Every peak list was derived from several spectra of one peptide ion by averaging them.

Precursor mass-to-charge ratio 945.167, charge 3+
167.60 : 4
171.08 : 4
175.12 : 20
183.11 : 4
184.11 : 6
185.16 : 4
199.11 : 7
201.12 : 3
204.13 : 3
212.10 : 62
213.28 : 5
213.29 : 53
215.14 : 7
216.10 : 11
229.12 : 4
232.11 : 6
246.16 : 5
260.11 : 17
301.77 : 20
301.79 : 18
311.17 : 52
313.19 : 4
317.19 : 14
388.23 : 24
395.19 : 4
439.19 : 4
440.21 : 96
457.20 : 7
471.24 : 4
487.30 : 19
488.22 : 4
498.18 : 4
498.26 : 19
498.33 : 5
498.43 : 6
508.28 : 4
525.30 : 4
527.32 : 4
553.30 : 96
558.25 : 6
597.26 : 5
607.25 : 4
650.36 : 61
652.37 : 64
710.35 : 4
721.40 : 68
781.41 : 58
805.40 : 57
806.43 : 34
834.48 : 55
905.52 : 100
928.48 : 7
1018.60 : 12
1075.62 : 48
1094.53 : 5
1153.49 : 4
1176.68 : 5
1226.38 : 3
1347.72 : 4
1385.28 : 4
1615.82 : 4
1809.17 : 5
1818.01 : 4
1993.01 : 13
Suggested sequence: GVLKPGVELVEPT[+79.9663]SGNTGIALAYVAAAR, tentative; alternatively GVLKPGVELVEPTS[+79.9663]GNTGIALAYVAAAR, speculative
Same sequence; the site is what is uncertain.
Protein's organism: Escherichia coli
Fragment matches (best match):
167.60 : 4 ?
171.08 : 4 ?
175.12 : 20 y1
183.11 : 4 ?
184.11 : 6 ?
185.16 : 4 ?
199.11 : 7 ?
201.12 : 3 ?
204.13 : 3 ?
212.10 : 62 ?
213.28 : 5 ?
213.29 : 53 ?
215.14 : 7 ?
216.10 : 11 ?
229.12 : 4 ?
232.11 : 6 ?
246.16 : 5 y2
260.11 : 17 ?
301.77 : 20 ?
301.79 : 18 ?
311.17 : 52 ?
313.19 : 4 VAAA internal
317.19 : 14 y3
388.23 : 24 y4
395.19 : 4 ?
439.19 : 4 ?
440.21 : 96 ?
457.20 : 7 ?
471.24 : 4 ELVE internal
487.30 : 19 y5
488.22 : 4 ?
498.18 : 4 ?
498.26 : 19 ?
498.33 : 5 ?
498.43 : 6 ?
508.28 : 4 ?
525.30 : 4 ?
527.32 : 4 ?
553.30 : 96 ?
558.25 : 6 ?
597.26 : 5 ?
607.25 : 4 ?
650.36 : 61 y6
652.37 : 64 ?
710.35 : 4 ?
721.40 : 68 y7
781.41 : 58 ?
805.40 : 57 ?
806.43 : 34 ?
834.48 : 55 y8
905.52 : 100 y9
928.48 : 7 ?
1018.60 : 12 y10
1075.62 : 48 y11
1094.53 : 5 ?
1153.49 : 4 ?
1176.68 : 5 y12
1226.38 : 3 ?
1347.72 : 4 ?
1385.28 : 4 ?
1615.82 : 4 ?
1809.17 : 5 ?
1818.01 : 4 ?
1993.01 : 13 ?

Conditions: The sample was sourced from Escherichia coli. Frag. method: HCD.